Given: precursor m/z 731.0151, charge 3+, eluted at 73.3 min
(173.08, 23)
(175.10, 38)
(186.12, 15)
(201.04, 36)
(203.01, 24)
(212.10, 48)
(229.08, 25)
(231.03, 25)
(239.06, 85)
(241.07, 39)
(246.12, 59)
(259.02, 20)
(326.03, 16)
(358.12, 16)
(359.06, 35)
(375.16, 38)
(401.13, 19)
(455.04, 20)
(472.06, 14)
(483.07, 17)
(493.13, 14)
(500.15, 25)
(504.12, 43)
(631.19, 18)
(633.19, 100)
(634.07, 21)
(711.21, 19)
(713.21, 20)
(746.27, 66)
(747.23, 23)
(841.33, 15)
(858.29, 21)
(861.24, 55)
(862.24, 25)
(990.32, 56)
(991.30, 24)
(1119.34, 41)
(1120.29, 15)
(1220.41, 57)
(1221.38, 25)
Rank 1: VTGQNPNFLTEEDIEEEAR (99%)
Monoisotopic mass: 2190.0077 Da
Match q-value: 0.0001
Source protein: Uncharacterized protein ORF126 (ORF126, F1D1E9)
Location: 150-168
Neutral mass: 2190.023 Da
Annotation:
633.19,y5+
746.27,y6+
246.12,y2+
1220.41,y10+
990.32,y8+
861.24,y7+
504.12,y4+
1119.34,y9+
375.16,y3+
175.10,y1+
201.04,b2+
1221.38,y10+ M+1
500.15,b5+
229.08,y2-NH3+
862.24,y7+ M+1
991.30,y8+ M+1
747.23,y6+ M+1
173.08,a2+
634.07,y5+ M+1
858.29,b8+
711.21,b7+
483.07,b5-NH3+
358.12,y3-NH3+ or a4+
841.33,b8-NH3+
1120.29,y9+ M+1
472.06,a5+

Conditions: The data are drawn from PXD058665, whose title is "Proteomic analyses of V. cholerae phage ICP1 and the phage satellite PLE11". Organisms in this study: Vibrio cholerae O1 biovar El Tor str. N16961 and Vibrio phage ICP1_2006_E. The sample: strain: ICP1_2006_Dha_E deltaCRISPR deltacas2-3; material: purified ICP1 virions; genotype: PLE-negative host; treatment: infection with ICP1_2006_Dha_E deltaCRISPR deltacas2-3 at MOI 2.5. Proteins were digested with trypsin. MS/MS on Orbitrap Fusion Lumos, fragmentation by HCD. Low-resolution MS/MS; allow 0.5 m/z on fragment masses.